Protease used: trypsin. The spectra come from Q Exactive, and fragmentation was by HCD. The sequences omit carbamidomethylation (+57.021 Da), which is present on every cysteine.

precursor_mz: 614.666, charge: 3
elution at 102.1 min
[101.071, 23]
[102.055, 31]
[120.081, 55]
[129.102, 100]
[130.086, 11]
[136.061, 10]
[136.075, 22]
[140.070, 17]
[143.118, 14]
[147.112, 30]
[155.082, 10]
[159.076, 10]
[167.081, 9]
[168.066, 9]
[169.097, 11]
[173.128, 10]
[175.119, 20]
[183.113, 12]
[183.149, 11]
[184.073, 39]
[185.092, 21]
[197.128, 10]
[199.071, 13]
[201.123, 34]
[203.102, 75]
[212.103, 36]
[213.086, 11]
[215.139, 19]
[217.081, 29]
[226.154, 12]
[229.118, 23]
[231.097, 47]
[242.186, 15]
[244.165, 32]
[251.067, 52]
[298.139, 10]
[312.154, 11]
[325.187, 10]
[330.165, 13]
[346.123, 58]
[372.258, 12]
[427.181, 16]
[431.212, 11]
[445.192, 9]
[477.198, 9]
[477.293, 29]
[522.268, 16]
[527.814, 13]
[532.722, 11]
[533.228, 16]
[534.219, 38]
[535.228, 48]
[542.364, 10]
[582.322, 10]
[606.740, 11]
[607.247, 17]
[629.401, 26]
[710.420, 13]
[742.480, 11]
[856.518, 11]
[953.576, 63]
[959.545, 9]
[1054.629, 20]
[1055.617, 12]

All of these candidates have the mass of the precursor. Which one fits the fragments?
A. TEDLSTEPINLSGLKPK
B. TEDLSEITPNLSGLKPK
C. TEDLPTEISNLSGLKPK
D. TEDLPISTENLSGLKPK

B; TEDLSEITPNLSGLKPK. Matches (b and y ions) = 9 for A, 13 for B, 9 for C and 9 for D.

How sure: near certain, 99%
Fragment assignments: 102.055 is imm. E; 129.102 is y1-H2O; 130.086 is y1-NH3; 147.112 is y1; 203.102 is a2; 213.086 is b2-H2O; 226.154 is y2-H2O; 231.097 is b2; 244.165 is y2; 312.154 is int. LSE-H2O; 325.187 is int. PNL; 330.165 is int. LSE; 346.123 is b3; 372.258 is y3; 431.212 is int. SEIT; 445.192 is int. EDLS; 477.293 is y9++; 527.814 is y10++; 542.364 is y5; 582.322 is int. PNLSGL; 629.401 is y6; 742.480 is y7; 856.518 is y8; 953.576 is y9; 1054.629 is y10